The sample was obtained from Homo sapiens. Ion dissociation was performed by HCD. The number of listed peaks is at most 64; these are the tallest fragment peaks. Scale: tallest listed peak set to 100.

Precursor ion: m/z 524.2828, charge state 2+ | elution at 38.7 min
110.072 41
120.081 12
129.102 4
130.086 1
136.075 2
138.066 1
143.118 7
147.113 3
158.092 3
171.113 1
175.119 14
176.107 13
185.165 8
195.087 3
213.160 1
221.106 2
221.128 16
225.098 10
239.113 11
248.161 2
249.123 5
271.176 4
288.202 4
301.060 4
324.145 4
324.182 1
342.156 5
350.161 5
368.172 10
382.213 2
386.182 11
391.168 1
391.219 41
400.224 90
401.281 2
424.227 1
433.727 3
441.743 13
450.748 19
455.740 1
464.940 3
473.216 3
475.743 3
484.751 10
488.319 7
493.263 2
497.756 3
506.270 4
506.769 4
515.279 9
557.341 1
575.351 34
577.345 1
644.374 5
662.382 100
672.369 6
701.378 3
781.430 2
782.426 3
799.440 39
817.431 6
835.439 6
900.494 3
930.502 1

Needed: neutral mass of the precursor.
1046.551 Da, from (m/z − 1.00728) × 2.

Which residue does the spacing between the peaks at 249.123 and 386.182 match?
Spacing 137.059 -> histidine (H), residue mass 137.059.

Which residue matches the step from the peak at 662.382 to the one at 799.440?
Observed difference: 137.058. Matching residue: histidine (H). Residue mass: 137.059.

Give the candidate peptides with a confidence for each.
FTHSSSLIR [high]

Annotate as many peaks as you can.
  110.072 immonium H
  120.081 immonium F
  158.092 y1-NH3
  175.119 y1
  221.128 a2
  225.098 internal-HS
  239.113 internal-TH
  249.123 b2
  271.176 y2-NH3
  288.202 y2
  324.145 b6++
  368.172 b3-H2O
  386.182 b3
  391.219 y7-H2O++
  400.224 y7++
  441.743 y8-H2O++
  450.748 y8++
  473.216 b4
  488.319 y4
  515.279 p-H2O++
  557.341 y5-H2O
  575.351 y5
  644.374 y6-H2O
  662.382 y6
  781.430 y7-H2O
  799.440 y7
  900.494 y8